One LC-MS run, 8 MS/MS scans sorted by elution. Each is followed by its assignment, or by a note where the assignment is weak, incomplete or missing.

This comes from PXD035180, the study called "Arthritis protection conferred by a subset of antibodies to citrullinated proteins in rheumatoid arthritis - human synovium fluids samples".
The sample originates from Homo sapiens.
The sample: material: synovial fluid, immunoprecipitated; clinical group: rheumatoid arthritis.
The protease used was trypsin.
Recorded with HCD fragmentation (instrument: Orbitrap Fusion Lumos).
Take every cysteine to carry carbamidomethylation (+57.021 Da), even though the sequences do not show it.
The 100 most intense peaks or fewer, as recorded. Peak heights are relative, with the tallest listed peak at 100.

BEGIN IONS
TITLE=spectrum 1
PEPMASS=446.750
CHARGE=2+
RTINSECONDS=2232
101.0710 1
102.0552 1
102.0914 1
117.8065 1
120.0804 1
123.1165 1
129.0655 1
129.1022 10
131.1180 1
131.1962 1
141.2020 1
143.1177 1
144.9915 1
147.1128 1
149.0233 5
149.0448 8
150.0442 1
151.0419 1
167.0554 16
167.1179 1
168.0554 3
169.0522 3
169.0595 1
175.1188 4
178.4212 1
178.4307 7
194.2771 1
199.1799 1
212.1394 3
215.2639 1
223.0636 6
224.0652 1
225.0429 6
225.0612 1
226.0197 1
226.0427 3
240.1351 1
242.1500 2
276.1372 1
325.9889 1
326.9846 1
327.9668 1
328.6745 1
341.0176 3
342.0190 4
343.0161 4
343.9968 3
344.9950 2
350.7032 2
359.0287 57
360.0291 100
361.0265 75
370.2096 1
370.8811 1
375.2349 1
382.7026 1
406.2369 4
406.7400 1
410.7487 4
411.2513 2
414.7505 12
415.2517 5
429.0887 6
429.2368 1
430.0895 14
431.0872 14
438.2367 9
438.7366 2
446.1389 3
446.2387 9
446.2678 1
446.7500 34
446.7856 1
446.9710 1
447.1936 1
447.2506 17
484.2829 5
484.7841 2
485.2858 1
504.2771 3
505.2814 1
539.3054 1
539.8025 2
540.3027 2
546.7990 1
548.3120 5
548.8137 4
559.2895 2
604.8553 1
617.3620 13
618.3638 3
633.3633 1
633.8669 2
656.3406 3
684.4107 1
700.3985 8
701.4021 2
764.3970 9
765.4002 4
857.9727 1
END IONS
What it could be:
1. KM(ox)LETVR (85%)
Protein: Apolipoprotein B-100 (APOB, P04114)
Peak identities: Imm-E = 102.0552, y1 = 175.1188, b2-64 = 212.1394, b2 = 276.1372, y6-64^2 = 350.7032, y3 = 375.2349, y6^2 = 382.7026, p-64^2 = 414.7505, p-64^2 M+1 = 415.2517, p-17^2 = 438.2367, p-17^2 M+1 = 438.7366, p^2 = 446.7500, y4 = 504.2771, y4 M+1 = 505.2814, y5 = 617.3620, y5 M+1 = 618.3638, y6-64 = 700.3985, y6-64 M+1 = 701.4021, y6 = 764.3970, y6 M+1 = 765.4002

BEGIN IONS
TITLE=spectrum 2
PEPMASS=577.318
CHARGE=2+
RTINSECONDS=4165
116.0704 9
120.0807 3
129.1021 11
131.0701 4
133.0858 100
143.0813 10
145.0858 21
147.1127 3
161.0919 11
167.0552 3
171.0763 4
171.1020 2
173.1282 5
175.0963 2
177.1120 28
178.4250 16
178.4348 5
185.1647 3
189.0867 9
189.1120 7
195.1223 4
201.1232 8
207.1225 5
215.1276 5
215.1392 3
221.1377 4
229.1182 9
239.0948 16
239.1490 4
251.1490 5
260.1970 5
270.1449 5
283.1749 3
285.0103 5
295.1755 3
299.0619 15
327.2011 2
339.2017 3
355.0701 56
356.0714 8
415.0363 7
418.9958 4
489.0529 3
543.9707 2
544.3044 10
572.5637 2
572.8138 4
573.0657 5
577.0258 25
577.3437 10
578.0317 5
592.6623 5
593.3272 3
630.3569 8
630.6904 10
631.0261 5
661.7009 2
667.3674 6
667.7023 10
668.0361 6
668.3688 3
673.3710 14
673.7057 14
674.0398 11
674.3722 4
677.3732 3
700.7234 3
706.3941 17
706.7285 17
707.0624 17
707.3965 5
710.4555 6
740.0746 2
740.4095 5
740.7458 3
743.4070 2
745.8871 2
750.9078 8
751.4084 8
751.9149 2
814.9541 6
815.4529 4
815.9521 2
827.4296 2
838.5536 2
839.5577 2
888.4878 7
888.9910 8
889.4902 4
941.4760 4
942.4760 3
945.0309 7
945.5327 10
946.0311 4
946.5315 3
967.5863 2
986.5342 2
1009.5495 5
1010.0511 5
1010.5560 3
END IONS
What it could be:
1. VLNYVDW(kyn)IK (35%)
Peak identities: y1-18 = 129.1021, y1 = 147.1127, a2 = 185.1647, y2 = 260.1970, b3 = 327.2011, y6 = 827.4296, y7 = 941.4760, y7 M+1 = 942.4760

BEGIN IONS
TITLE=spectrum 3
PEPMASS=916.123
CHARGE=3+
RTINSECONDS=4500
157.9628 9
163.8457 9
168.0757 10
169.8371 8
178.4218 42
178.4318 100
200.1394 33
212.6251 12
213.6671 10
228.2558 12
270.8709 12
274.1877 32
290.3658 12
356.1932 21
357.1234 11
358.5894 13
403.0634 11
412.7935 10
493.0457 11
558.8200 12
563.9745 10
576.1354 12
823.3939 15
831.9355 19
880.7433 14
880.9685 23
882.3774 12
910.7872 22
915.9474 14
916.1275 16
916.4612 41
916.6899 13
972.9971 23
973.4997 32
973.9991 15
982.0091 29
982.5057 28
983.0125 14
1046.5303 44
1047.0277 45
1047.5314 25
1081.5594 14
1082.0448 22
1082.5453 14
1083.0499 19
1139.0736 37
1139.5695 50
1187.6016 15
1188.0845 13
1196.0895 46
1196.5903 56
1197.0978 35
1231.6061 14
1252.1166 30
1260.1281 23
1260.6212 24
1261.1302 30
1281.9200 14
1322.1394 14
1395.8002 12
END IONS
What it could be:
1. NLQNNAEW(ox)VYQGAIRQIDDIDVR (40%)
Peak identities: a2 = 200.1394, y2 = 274.1877, b3 = 356.1932, y15^2 = 880.9685, p^3 = 916.1275, p^3 M+1 = 916.4612, y16-18^2 = 972.9971, y8 = 973.4997, y16^2 = 982.0091, y16^2 M+1 = 982.5057, y16^2 M+2 = 983.0125, y17^2 = 1046.5303, y17^2 M+1 = 1047.0277, y17^2 M+2 = 1047.5314, y18^2 = 1082.0448, y18^2 M+1 = 1082.5453, y18^2 M+2 = 1083.0499, y19^2 = 1139.0736, y19^2 M+1 = 1139.5695, y20^2 = 1196.0895, y20^2 M+1 = 1196.5903, y20^2 M+2 = 1197.0978, y21^2 = 1260.1281, y21^2 M+1 = 1260.6212, y21^2 M+2 = 1261.1302

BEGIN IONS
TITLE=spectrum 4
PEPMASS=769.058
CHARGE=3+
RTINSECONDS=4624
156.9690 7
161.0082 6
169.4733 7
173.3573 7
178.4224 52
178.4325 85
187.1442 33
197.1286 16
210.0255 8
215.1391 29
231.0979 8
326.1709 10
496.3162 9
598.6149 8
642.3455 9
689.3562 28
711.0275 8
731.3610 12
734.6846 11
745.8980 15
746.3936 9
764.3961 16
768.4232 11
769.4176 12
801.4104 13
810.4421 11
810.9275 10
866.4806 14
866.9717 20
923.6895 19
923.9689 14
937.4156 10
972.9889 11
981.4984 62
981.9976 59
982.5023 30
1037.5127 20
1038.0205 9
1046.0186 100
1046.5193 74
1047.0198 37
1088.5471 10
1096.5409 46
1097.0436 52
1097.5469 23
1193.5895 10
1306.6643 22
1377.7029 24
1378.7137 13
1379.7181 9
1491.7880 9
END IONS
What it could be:
1. ITEN(deam)DIQIALDDAKINFNEK (90%)
2. ITENDIQ(deam)IALDDAKINFNEK (10%)
Too few site-determining ions to place the modification firmly.
Protein: Apolipoprotein B-100 (APOB, P04114)
Peak identities (top candidate): a2 = 187.1442, b2-18 = 197.1286, b2 = 215.1391, TE internal = 231.0979, b3-18 = 326.1709, y12^2 = 689.3562, y19^3 = 731.3610, y13^2 = 745.8980, y13^2 M+1 = 746.3936, y6 = 764.3961, y14-17^2 = 801.4104, y17-17^2 = 972.9889, y17^2 = 981.4984, y17^2 M+1 = 981.9976, y17^2 M+2 = 982.5023, y18-17^2 = 1037.5127, y18-17^2 M+1 = 1038.0205, y18^2 = 1046.0186, y18^2 M+1 = 1046.5193, y18^2 M+2 = 1047.0198, y19^2 = 1096.5409, y19^2 M+1 = 1097.0436, y19^2 M+2 = 1097.5469, y10 = 1193.5895, y11 = 1306.6643, y12 = 1377.7029, y12 M+1 = 1378.7137, y12 M+2 = 1379.7181

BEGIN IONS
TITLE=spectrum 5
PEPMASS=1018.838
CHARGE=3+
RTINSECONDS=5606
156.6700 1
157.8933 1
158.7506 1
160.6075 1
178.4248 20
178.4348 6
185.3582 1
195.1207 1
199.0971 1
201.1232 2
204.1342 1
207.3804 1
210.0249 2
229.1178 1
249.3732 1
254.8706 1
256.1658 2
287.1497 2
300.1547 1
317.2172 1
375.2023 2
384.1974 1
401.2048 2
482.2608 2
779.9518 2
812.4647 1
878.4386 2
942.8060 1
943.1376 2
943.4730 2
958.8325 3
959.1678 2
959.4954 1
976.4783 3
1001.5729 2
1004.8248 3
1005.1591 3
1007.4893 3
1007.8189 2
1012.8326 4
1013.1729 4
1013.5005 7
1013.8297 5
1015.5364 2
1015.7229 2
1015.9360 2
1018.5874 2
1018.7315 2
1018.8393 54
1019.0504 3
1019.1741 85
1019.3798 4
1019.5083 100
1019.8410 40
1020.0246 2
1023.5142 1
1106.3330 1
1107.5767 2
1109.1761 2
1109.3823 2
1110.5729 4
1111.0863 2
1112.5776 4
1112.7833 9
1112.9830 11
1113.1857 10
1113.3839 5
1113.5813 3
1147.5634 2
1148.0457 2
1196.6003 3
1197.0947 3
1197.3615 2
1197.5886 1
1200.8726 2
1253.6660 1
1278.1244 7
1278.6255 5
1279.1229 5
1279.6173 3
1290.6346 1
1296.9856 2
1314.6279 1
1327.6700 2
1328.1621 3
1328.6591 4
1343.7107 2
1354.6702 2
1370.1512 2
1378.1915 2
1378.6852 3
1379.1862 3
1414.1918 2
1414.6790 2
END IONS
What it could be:
1. DLATVYVDVLKDSGRDYVSQFEGSALGK, carrying a sodium ion in place of a proton (+21.982 Da) at an undetermined site (40%)
Peak identities: a2 = 201.1232, y2 = 204.1342, b2 = 229.1178, b3 = 300.1547, y3 = 317.2172, b4 = 401.2048, b5-18 = 482.2608, y26^3 = 942.8060, y26^3 M+1 = 943.1376, y26^3 M+2 = 943.4730, b18-18^2 = 1007.4893, p-18^3 = 1012.8326, p-18^3 M+1 = 1013.1729, p-18^3 M+2 = 1013.5005, p-18^3 M+3 = 1013.8297, p^3 = 1018.8393, p^3 M+1 = 1019.1741, p^3 M+2 = 1019.5083, p^3 M+3 = 1019.8410, y10 = 1023.5142, y22^2 = 1196.6003, y22^2 M+1 = 1197.0947, y22^2 M+2 = 1197.5886, y23^2 = 1278.1244, y23^2 M+1 = 1278.6255, y23^2 M+2 = 1279.1229, y23^2 M+3 = 1279.6173, b23^2 = 1290.6346, y24^2 = 1327.6700, y24^2 M+1 = 1328.1621, y24^2 M+2 = 1328.6591, b12 = 1354.6702, y25^2 = 1378.1915, y25^2 M+1 = 1378.6852, y25^2 M+2 = 1379.1862

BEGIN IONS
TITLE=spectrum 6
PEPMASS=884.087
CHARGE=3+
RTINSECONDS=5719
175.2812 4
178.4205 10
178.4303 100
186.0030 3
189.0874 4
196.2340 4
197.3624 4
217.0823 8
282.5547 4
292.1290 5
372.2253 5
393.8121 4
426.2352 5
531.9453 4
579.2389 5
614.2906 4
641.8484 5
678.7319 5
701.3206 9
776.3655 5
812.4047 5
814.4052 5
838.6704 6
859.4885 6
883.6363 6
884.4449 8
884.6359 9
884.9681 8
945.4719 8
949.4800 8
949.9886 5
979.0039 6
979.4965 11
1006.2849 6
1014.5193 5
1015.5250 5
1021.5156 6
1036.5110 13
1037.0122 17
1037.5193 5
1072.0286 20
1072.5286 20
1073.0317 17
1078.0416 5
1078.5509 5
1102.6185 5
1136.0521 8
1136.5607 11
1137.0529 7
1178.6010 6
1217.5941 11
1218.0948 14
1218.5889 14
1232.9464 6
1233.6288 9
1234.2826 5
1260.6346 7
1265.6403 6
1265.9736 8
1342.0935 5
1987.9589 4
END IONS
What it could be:
1. SEYQADYESLRFFSLLSGSLNSH (90%)
Protein: Apolipoprotein B-100 (APOB, P04114)
Peak identities: a2 = 189.0874, b2 = 217.0823, b5 = 579.2389, y6 = 614.2906, y7 = 701.3206, y8 = 814.4052, y17^2 = 979.0039, y10 = 1014.5193, y10 M+1 = 1015.5250, y18^2 = 1036.5110, y18^2 M+1 = 1037.0122, y18^2 M+2 = 1037.5193, y19^2 = 1072.0286, y19^2 M+1 = 1072.5286, y19^2 M+2 = 1073.0317, y20^2 = 1136.0521, y20^2 M+1 = 1136.5607, y20^2 M+2 = 1137.0529, y21^2 = 1217.5941, y21^2 M+1 = 1218.0948, y21^2 M+2 = 1218.5889

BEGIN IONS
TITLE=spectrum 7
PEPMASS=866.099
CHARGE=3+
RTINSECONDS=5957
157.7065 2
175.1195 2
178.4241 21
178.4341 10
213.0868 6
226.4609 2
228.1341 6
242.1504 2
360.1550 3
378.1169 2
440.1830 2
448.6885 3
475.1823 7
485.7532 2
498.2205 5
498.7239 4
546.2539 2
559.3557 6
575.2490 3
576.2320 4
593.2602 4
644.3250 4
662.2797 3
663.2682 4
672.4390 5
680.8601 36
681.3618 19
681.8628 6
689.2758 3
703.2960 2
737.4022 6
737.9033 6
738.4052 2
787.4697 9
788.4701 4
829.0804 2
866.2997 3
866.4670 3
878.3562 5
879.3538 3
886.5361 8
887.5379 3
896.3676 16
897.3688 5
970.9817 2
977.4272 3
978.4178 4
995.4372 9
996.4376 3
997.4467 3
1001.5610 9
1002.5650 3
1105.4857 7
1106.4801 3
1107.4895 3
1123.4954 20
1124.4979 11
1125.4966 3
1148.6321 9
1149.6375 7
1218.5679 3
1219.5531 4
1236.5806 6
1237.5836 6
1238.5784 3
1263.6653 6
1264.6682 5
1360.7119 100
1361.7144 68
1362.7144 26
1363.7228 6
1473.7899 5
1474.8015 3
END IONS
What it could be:
1. QSM(diox)TLSSEVQIPDFDVDLGTILR (85%)
Protein: Apolipoprotein B-100 (APOB, P04114)
Peak identities: y1 = 175.1195, PD internal = 213.0868, VQ internal = 228.1341, QI internal = 242.1504, PDF internal = 360.1550, PDFD internal = 475.1823, y5 = 559.3557, b5-18 = 575.2490, b5-17 = 576.2320, b5 = 593.2602, b6-18 = 662.2797, b6-17 = 663.2682, y6 = 672.4390, y12^2 = 680.8601, y12^2 M+1 = 681.3618, y12^2 M+2 = 681.8628, PDFDVD internal = 689.2758, y13^2 = 737.4022, y13^2 M+1 = 737.9033, y13^2 M+2 = 738.4052, y7 = 787.4697, y7 M+1 = 788.4701, b8-18 = 878.3562, b8-18 M+1 = 879.3538, y8 = 886.5361, y8 M+1 = 887.5379, b8 = 896.3676, b8 M+1 = 897.3688, b9-18 = 977.4272, b9-17 = 978.4178, b9 = 995.4372, b9 M+1 = 996.4376, b9 M+2 = 997.4467, y9 = 1001.5610, y9 M+1 = 1002.5650, b10-18 = 1105.4857, b10-18 M+1 = 1106.4801, b10-18 M+2 = 1107.4895, b10 = 1123.4954, b10 M+1 = 1124.4979, b10 M+2 = 1125.4966, y10 = 1148.6321, y10 M+1 = 1149.6375, b11-18 = 1218.5679, b11-17 = 1219.5531, b11 = 1236.5806, b11 M+1 = 1237.5836, b11 M+2 = 1238.5784, y11 = 1263.6653, y11 M+1 = 1264.6682, y12 = 1360.7119, y12 M+1 = 1361.7144, y12 M+2 = 1362.7144, y12 M+3 = 1363.7228, y13 = 1473.7899, y13 M+1 = 1474.8015

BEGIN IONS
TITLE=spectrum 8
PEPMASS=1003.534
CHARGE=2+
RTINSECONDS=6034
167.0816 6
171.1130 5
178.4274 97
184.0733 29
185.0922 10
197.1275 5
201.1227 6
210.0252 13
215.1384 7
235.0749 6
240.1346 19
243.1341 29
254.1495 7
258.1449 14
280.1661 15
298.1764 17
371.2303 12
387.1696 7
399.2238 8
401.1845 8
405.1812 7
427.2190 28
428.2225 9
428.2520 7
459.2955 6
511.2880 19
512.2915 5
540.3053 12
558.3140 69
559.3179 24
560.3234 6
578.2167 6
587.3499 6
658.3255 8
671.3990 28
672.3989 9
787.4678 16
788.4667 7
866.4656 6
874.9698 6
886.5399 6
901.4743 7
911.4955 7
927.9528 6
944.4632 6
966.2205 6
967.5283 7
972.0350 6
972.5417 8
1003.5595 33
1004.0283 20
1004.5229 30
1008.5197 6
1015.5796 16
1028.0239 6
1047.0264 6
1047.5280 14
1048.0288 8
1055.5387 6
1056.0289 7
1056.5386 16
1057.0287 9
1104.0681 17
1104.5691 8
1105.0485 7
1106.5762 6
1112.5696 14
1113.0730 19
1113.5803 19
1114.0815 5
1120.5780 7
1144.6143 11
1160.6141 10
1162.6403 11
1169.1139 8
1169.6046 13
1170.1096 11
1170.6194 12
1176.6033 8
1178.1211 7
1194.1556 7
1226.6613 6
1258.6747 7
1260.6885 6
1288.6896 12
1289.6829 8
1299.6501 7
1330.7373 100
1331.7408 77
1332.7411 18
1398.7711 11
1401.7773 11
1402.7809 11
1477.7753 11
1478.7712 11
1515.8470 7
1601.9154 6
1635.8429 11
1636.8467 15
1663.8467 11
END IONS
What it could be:
1. (carb)-TILGTM(ox)PAFEVSLQALQK (85%)
Protein: Apolipoprotein B-100 (APOB, P04114)
Peak identities: b2-18 = 240.1346, b2 = 258.1449, b3 = 371.2303, b4 = 428.2520, y4 = 459.2955, b5-18 = 511.2880, b5-18 M+1 = 512.2915, y5 = 587.3499, b6-18 = 658.3255, y7 = 787.4678, y7 M+1 = 788.4667, y16-17^2 = 866.4656, y16^2 = 874.9698, y8 = 886.5399, y9 = 1015.5796, b10-64 = 1056.5386, y10 = 1162.6403, y12 = 1330.7373, y12 M+1 = 1331.7408, y12 M+2 = 1332.7411, y13 = 1477.7753, y13 M+1 = 1478.7712, y15 = 1635.8429, y15 M+1 = 1636.8467